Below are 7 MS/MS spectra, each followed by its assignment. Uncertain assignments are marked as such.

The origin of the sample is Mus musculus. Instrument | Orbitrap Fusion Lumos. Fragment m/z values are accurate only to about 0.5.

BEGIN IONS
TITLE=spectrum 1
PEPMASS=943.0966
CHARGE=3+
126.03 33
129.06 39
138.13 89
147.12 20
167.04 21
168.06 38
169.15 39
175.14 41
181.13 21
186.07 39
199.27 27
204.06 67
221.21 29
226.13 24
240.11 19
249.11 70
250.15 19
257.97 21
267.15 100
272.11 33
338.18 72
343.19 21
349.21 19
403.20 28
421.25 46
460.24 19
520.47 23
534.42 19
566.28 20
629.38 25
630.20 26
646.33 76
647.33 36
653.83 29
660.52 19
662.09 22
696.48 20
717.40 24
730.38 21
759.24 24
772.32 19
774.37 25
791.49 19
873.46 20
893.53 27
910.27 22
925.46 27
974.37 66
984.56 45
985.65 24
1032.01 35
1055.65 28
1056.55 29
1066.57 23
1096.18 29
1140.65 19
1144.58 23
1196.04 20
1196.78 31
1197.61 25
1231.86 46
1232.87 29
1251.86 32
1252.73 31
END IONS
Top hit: EHATVEDEERDPS[Phospho]PVAGPALPPNYR with an M+1 precursor
How sure: 80%
Also possible: EHAT[Phospho]VEDEERDPSPVAGPALPPNYR with an M+1 precursor (20%)
Too few site-determining ions to place the modification firmly.
What each peak is for the leading candidate: 175.14 y1; 249.11 b2-H2O; 267.15 b2; 338.18 y2 or b3; 421.25 b4-H2O; 629.38 y5-NH3; 646.33 y5; 647.33 y5 iso1; 910.27 parent-H3PO4+++; 984.56 y9; 1055.65 y10; 1096.18 y20-H3PO4++; 1196.04 b23-H3PO4++ or y22-H3PO4++; 1231.86 y23-H3PO4++; 1251.86 y12; 1252.73 y12 iso1

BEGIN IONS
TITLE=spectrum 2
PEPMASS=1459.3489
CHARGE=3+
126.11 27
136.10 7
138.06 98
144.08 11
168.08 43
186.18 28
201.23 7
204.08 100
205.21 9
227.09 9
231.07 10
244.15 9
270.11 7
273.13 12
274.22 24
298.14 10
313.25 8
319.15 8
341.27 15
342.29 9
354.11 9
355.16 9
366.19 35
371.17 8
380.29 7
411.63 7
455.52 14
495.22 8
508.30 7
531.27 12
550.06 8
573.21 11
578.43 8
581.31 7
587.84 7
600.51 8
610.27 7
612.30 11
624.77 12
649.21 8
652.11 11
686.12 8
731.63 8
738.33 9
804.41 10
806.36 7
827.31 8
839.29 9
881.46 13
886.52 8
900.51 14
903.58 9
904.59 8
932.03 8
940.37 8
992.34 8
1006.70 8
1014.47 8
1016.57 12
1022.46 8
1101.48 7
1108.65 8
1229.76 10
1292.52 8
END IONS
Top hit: no peptide assigned

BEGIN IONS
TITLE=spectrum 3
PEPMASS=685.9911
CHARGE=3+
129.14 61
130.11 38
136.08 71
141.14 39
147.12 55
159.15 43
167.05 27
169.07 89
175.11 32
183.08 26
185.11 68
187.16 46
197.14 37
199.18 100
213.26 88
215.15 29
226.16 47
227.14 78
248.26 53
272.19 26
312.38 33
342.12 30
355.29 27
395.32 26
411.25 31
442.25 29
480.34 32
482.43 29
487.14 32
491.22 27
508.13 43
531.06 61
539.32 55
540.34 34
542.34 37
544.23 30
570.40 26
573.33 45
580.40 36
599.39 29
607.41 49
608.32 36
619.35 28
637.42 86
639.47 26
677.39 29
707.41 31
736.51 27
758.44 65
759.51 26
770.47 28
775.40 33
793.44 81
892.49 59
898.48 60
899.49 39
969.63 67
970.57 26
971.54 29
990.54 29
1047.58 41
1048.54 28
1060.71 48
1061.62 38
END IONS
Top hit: LWAHVYAGAPVSS[Phospho]PEYTK
How sure: 90%
Also possible: LWAHVYAGAPVS[Phospho]SPEYTK (10%)
Too few site-determining ions to place the modification firmly.
What each peak is for the leading candidate: 129.14 y1-H2O; 136.08 imm(Y); 147.12 y1; 159.15 imm(W); 248.26 y2; 272.19 a2; 411.25 y3; 540.34 y4; 544.23 y9++; 599.39 y11-H2O++; 607.41 b5; 619.35 y5-H2O; 637.42 y5; 770.47 b6; 793.44 y7-H3PO4; 892.49 y8-H3PO4; 898.48 b8; 899.49 b8 iso1; 969.63 b9; 970.57 b9 iso1; 990.54 y8

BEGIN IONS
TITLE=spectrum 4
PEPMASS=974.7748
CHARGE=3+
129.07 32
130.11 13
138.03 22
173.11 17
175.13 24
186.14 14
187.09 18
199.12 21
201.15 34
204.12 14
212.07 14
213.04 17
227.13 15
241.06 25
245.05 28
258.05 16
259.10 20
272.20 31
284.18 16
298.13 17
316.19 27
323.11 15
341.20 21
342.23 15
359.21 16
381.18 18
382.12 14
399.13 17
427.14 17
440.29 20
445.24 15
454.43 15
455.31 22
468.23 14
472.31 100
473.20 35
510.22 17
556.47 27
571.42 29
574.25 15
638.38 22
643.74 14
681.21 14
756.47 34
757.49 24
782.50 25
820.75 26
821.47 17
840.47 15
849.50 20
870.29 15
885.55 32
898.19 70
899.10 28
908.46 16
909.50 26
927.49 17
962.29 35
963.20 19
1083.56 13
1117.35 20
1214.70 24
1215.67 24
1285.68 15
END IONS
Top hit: EDAEEQTVKPGPEEAMS[Phospho]EEGKVPLSR
How sure: 99%
What each peak is: 175.13 y1; 227.13 b2-H2O; 245.05 b2; 298.13 b3-H2O; 316.19 b3; 427.14 b4-H2O; 445.24 b4; 455.31 y4-NH3; 472.31 y4; 473.20 y4 iso1; 571.42 y5; 574.25 b5; 756.47 y7; 821.47 y14++; 849.50 y16-H3PO4++; 885.55 y8; 898.19 y17-H3PO4++ or y16++; 962.29 y18-H3PO4++; 1083.56 y10-H3PO4; 1214.70 y11-H3PO4; 1285.68 y12-H3PO4

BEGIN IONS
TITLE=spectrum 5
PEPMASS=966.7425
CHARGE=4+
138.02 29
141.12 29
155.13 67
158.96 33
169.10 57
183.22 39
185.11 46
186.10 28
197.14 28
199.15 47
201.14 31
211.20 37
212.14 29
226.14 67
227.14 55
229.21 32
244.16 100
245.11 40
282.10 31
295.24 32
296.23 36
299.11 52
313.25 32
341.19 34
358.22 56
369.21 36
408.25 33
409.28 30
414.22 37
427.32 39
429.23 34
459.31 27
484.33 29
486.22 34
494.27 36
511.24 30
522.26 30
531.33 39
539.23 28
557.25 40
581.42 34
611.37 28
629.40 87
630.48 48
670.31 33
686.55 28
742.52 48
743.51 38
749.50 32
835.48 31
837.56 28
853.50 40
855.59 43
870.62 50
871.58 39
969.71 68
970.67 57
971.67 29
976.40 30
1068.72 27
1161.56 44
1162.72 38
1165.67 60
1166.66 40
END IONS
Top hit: none found

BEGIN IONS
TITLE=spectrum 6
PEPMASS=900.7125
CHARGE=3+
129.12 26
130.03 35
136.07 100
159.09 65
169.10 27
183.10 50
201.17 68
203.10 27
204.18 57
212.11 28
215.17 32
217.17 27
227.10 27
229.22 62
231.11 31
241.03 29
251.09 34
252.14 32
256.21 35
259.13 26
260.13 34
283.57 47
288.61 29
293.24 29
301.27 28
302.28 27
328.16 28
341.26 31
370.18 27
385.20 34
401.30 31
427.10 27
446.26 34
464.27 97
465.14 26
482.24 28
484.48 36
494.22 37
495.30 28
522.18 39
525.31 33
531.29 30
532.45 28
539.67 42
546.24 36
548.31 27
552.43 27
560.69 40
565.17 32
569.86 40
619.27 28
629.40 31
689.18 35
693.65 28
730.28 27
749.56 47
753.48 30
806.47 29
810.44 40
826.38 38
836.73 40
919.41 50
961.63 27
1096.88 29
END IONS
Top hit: unassigned

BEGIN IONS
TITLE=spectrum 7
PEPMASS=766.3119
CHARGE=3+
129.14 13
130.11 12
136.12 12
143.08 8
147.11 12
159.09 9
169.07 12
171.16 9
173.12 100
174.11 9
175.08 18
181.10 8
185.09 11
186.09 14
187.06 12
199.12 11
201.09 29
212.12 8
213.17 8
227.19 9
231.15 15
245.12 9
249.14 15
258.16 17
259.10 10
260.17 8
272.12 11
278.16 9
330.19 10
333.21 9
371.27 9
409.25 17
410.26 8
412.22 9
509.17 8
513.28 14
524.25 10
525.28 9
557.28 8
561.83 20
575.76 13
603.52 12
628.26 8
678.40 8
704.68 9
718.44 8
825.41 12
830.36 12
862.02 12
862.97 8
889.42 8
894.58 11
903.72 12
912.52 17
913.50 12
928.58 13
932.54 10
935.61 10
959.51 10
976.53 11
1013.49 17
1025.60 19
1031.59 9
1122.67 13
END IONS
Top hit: none found